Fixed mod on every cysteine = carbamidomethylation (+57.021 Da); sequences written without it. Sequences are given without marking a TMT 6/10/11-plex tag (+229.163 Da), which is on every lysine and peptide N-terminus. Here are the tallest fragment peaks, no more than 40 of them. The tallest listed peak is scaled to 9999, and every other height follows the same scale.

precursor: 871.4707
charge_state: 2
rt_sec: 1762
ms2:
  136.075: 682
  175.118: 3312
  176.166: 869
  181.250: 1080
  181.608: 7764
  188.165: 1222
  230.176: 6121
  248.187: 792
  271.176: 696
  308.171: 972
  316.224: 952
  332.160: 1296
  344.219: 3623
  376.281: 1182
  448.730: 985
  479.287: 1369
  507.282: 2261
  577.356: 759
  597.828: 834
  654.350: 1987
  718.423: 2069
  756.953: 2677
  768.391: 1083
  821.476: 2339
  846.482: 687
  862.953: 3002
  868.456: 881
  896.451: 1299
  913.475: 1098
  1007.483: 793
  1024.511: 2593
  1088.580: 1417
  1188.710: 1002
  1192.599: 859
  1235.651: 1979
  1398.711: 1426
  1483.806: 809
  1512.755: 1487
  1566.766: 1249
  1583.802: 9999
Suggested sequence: NYFNQQPAYVLR (0.99)
Molecular formula: C78[13C]4H121N20[15N]O21
Error: +6.8 ppm
Intensity explained: 44%
Bonds covered: 8 of 11
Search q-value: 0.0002
Observed mass: 1740.927 Da
Peak identities: 136.08 -> imm. Y, 175.12 -> y1, 271.18 -> y2-NH3, 316.22 -> a1, 332.16 -> PAY internal, 344.22 -> b1, 479.29 -> a2, 507.28 -> b2, 654.35 -> b3, 718.42 -> y6, 768.39 -> b4, 846.48 -> y7, 862.95 -> prec-NH3²⁺, 868.46 -> a5, 896.45 -> b5, 1007.48 -> b6-NH3, 1024.51 -> b6, 1088.58 -> y9, 1192.60 -> b8, 1235.65 -> y10, 1398.71 -> y11

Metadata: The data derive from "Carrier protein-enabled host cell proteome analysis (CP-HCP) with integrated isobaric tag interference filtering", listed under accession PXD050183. The sample under study is from Escherichia coli. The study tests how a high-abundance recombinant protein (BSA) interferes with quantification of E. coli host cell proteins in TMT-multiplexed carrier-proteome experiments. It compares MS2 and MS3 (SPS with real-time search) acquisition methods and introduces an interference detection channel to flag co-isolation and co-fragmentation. The sample: strain: DH5-alpha; material: cell lysate digest; medium: LB broth. Proteolytic enzyme: trypsin. Instrument and fragmentation method: Orbitrap Fusion, HCD.